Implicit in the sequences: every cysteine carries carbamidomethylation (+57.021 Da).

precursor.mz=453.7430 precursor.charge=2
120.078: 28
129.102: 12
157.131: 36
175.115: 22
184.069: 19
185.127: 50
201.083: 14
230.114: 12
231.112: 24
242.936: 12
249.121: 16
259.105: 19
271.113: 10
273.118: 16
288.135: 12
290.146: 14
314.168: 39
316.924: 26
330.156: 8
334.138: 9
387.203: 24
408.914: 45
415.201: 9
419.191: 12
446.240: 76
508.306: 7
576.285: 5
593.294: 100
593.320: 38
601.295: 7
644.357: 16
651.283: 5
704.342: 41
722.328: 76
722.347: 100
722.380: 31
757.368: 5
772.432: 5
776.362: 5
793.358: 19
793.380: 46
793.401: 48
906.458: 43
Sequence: LEAFRDR
Match probability: 0.60
Other contenders: LAEFRDR - 0.25
The peaks leave doubt about the order of one residue pair.
What each peak is (top candidate):
- y3, 446.240
- y6, 793.401
- b3, 314.168
- y4, 593.320
- immonium F, 120.078
- y2-17, 273.118
- y2, 290.146
- y4-17, 576.285
- y6-17, 776.362

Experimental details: Conditions of this sample: organism: Mycobacterium bovis BCG; medium: Sauton medium; extract: SDS-PAGE gel band, in-gel trypsin digest. The peptides come from proteins digested with trypsin. Mass spectrometer used: TripleTOF 5600.